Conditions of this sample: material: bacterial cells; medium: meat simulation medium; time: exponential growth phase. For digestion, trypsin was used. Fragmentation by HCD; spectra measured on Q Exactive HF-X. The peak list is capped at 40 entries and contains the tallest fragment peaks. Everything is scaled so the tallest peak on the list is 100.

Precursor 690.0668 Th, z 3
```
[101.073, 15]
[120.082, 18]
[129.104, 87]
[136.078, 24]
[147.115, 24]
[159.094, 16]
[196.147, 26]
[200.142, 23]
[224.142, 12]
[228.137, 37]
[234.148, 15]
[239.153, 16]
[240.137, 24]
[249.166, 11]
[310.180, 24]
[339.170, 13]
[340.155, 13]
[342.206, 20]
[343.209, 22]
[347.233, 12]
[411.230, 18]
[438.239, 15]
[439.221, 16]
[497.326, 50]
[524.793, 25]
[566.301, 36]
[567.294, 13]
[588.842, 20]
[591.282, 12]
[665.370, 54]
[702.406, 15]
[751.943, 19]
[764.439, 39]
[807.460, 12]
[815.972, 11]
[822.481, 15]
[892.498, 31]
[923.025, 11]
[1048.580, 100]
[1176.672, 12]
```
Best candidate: QID[Dehydrated]VQVVQKPETAVQLYK [60%]
Neutral mass: 2067.179 Da
Fragment assignments:
```
[101.073, 15] (a1)
[120.082, 18] (unknown)
[129.104, 87] (y1-H2O)
[136.078, 24] (imm Y)
[147.115, 24] (y1)
[159.094, 16] (unknown)
[196.147, 26] (unknown)
[200.142, 23] (internal VQ-CO)
[224.142, 12] (b2-H2O)
[228.137, 37] (internal VQ)
[234.148, 15] (unknown)
[239.153, 16] (unknown)
[240.137, 24] (unknown)
[249.166, 11] (unknown)
[310.180, 24] (y2)
[339.170, 13] (b3)
[340.155, 13] (unknown)
[342.206, 20] (unknown)
[343.209, 22] (unknown)
[347.233, 12] (unknown)
[411.230, 18] (unknown)
[438.239, 15] (b4)
[439.221, 16] (unknown)
[497.326, 50] (unknown)
[524.793, 25] (y9^2)
[566.301, 36] (b5)
[567.294, 13] (unknown)
[588.842, 20] (y10^2)
[591.282, 12] (unknown)
[665.370, 54] (b6)
[702.406, 15] (y12^2)
[751.943, 19] (y13^2)
[764.439, 39] (b7)
[807.460, 12] (y14-NH3^2)
[815.972, 11] (y14^2)
[822.481, 15] (y7)
[892.498, 31] (b8)
[923.025, 11] (unknown)
[1048.580, 100] (y9)
[1176.672, 12] (y10)
```